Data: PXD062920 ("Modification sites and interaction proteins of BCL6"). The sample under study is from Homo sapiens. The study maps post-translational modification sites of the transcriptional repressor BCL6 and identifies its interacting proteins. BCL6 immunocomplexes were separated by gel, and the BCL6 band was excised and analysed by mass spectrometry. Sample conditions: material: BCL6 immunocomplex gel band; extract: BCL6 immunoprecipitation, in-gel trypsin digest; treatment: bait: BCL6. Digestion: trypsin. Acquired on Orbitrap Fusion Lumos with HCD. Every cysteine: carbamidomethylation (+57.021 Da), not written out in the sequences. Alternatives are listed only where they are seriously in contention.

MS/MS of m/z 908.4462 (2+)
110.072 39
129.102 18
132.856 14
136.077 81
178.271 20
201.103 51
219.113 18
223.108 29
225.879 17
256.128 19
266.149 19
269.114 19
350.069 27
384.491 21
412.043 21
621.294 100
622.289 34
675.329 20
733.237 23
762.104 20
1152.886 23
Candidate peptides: {"AFAPSLYSGLSTPPASYS": 0.60, "something unlisted": 0.40}
Explained peaks:
136.077  imm. Y
201.103  b_2-H2O
219.113  b_2
256.128  internal APS
266.149  internal PPA
269.114  y_2
621.294  y_6